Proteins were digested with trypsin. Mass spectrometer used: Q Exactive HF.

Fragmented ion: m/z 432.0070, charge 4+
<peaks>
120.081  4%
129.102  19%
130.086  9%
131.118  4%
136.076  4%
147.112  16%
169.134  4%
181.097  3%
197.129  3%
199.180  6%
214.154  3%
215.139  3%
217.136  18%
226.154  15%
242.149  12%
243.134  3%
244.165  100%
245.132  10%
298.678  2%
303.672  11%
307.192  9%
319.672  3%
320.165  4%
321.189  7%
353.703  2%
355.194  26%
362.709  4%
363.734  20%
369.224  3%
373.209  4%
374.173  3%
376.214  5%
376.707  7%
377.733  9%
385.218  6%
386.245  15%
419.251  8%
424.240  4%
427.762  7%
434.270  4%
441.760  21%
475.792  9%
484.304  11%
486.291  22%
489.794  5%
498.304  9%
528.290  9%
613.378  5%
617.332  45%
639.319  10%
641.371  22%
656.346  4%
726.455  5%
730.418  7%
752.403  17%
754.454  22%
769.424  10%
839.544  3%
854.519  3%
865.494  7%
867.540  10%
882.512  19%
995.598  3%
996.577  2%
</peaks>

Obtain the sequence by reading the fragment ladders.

With m/z 432.0070 and charge 4+, the precursor has a neutral mass of 1723.999 Da.

y ladder (C-terminus first), start = water + proton (19.018):
y1 147.112: +128.094 = K
y2 244.165: +97.053 = P
y3 373.209: +129.044 = E
y4 486.291: +113.082 = L/I
y5 617.332: +131.041 = M
y6 730.418: +113.086 = L/I
Between the last y ion and the whole peptide (MH+): 994.59 = unidentified residues

Starting from a proton (1.007), the b series reads from the N-terminus:
b? 528.290: +527.283 = unidentified residues
b? 641.371: +113.081 = L/I
b? 754.454: +113.083 = L/I
b? 882.512: +128.058 = Q
b? 995.598: +113.086 = L/I

These singly charged ions give only part of the sequence: {527.283}LLQLLMLEPK. Any L could be I.

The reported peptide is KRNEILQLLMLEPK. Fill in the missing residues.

- KRNE: calculated 527.282, observed 527.283
The peptide's calculated mass is 1724.002 Da.

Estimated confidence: high, 99%
Labelled peaks: 147.112 y1 | 244.165 y2 | 373.209 y3 | 486.291 y4 | 617.332 y5 | 730.418 y6 | 528.290 b4 | 641.371 b5 | 321.189 b5^2 | 754.454 b6 | 377.733 b6^2 | 882.512 b7 | 441.760 b7^2 | 995.598 b8 | 498.304 b8^2 | 129.102 y1-H2O | 130.086 y1-NH3 | 226.154 y2-H2O | 355.194 y3-H2O | 865.494 b7-NH3 | 489.794 b8-NH3^2 | 613.378 a5 | 726.455 a6 | 854.519 a7 | 214.154 internal LQ-CO | 215.139 internal EI-CO | 217.136 internal LM-CO | 242.149 internal LQ | 243.134 internal EI | 245.132 internal LM | 374.173 internal MLE